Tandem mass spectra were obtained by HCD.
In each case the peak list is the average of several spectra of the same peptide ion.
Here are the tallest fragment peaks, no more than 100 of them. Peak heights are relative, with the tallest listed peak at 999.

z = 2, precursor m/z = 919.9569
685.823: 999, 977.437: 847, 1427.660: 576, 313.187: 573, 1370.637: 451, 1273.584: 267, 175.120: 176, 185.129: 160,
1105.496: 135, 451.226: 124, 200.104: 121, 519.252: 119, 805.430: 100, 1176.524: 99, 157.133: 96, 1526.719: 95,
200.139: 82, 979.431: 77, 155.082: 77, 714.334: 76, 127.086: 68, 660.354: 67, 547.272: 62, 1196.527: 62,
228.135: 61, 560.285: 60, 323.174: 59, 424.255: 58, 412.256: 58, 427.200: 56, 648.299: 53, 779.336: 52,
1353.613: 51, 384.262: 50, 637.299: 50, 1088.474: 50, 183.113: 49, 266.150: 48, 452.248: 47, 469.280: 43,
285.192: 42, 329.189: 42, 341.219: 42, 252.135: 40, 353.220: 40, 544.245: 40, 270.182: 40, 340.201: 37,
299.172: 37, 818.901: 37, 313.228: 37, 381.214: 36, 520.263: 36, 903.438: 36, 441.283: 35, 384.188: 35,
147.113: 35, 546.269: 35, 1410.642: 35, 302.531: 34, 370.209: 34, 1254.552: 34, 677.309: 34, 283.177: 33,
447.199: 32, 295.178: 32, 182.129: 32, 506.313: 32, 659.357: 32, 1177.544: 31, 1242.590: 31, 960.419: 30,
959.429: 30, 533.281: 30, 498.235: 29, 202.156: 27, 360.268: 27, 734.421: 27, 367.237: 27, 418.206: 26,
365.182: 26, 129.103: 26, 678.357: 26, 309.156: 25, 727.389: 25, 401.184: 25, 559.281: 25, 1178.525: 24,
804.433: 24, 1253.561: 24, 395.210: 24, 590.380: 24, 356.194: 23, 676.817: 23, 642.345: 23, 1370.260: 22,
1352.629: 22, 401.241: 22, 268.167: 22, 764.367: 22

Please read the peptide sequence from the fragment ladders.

Precursor m/z = 919.9569, charge = 2+, neutral mass = 1837.899 Da.

For the y series, read from the C-terminus and start from water plus a proton (19.018):
y1 175.120: +156.102 = R
y3 418.206: +243.086 = a gap (could be D + Q, or E + N, or G + W, in either order)
y4 519.252: +101.046 = T
y5 648.299: +129.047 = E
y6 779.336: +131.037 = M
y8 977.437: +198.101 = a gap (could be P + T, in either order)
y9 1105.496: +128.059 = Q
y10 1176.524: +71.028 = A
y11 1273.584: +97.060 = P
y12 1370.637: +97.053 = P
y13 1427.660: +57.023 = G
y14 1526.719: +99.059 = V
Final y -> MH+: 312.19 = tentatively R + R

In the b series, reading runs from the N-terminus and begins at a proton (1.007):
b2 185.129: +184.122 = a gap (could be A + L/I, in either order)
b3 313.187: +128.058 = Q
b4 412.256: +99.069 = V
b5 469.280: +57.024 = G
b 734.421: +265.141 = a gap (could be H + K, in either order)

Combined: [gap 184.122]QVGPPAQ[gap 198.101]MET[gap 243.086]R. These steps give only the mass of each gap.

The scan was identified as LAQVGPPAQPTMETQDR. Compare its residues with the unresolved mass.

LA weighs 184.121, for the gap of 184.122.
PT weighs 198.100, for the gap of 198.101.
QD weighs 243.086, for the gap of 243.086.
The peptide's calculated mass is 1837.899 Da.

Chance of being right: 0.99
Annotated peaks:
m/z 127.086: internal-GP-CO
m/z 155.082: internal-GP
m/z 157.133: a2+
m/z 175.120: y1+
m/z 185.129: b2+
m/z 200.104: internal-AQ
m/z 200.139: internal-QV-CO
m/z 228.135: internal-QV
m/z 252.135: internal-GPP
m/z 266.150: internal-PPA
m/z 285.192: a3+
m/z 295.178: b3-H2O+
m/z 299.172: internal-AQV
m/z 313.187: b3+
m/z 323.174: internal-GPPA
m/z 356.194: internal-AQVG
m/z 384.262: a4+
m/z 412.256: b4+
m/z 418.206: y3+
m/z 441.283: a5+
m/z 452.248: b5-NH3+
m/z 469.280: b5+
m/z 519.252: y4+
m/z 520.263: y4+ 13C
m/z 544.245: y9-H2O++
m/z 637.299: y11++
m/z 648.299: y5+
m/z 676.817: y12-H2O++
m/z 677.309: y12-NH3++
m/z 685.823: y12++
m/z 714.334: y13++
m/z 734.421: b8+
m/z 779.336: y6+
m/z 959.429: y8-H2O+
m/z 960.419: y8-NH3+
m/z 977.437: y8+
m/z 1088.474: y9-NH3+
m/z 1105.496: y9+
m/z 1176.524: y10+
m/z 1177.544: y10+ 13C
m/z 1273.584: y11+
m/z 1352.629: y12-H2O+
m/z 1353.613: y12-NH3+
m/z 1370.637: y12+
m/z 1410.642: y13-NH3+
m/z 1427.660: y13+
m/z 1526.719: y14+